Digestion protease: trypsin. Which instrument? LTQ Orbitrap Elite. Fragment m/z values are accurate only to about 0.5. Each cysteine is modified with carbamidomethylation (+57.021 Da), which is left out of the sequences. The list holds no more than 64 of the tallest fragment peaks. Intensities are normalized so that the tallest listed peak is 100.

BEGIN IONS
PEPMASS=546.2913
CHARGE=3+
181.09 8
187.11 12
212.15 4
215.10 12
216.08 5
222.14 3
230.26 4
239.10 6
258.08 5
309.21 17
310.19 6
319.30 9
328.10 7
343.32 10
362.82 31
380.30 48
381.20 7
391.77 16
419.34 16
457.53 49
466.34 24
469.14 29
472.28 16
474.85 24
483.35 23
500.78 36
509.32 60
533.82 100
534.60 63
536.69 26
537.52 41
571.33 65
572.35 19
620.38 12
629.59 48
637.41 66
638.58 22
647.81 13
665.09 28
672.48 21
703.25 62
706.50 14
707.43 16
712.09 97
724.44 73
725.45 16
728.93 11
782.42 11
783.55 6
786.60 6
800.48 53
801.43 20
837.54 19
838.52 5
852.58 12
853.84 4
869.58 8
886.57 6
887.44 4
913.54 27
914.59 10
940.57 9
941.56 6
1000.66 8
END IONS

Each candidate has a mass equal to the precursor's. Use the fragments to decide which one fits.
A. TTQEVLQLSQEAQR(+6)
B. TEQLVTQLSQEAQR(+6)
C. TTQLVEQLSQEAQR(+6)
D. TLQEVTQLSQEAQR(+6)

It's D: TLQEVTQLSQEAQR(+6).

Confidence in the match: 0.99
Peak assignments:
  181.09 y1
  309.21 y2
  380.30 y3
  509.32 y4
  637.41 y5
  319.30 y5^2+
  724.44 y6
  362.82 y6^2+
  837.54 y7
  419.34 y7^2+
  483.35 y8^2+
  533.82 y9^2+
  647.81 y11^2+
  712.09 y12^2+
  215.10 b2
  343.32 b3
  472.28 b4
  571.33 b5
  672.48 b6
  800.48 b7
  913.54 b8
  457.53 b8^2+
  1000.66 b9
  500.78 b9^2+
  629.59 b11^2+
  665.09 b12^2+
  728.93 b13^2+
  706.50 y6-18
  707.43 y6-17
  782.42 b7-18
  391.77 b7-18^2+
  187.11 a2
  620.38 y5-17 or b11-18^2+
  381.20 y3 isotope
  572.35 b5 isotope
  638.58 y5 isotope
  725.45 y6 isotope
  783.55 b7-18 isotope
  801.43 b7 isotope
  838.52 y7 isotope
  914.59 b8 isotope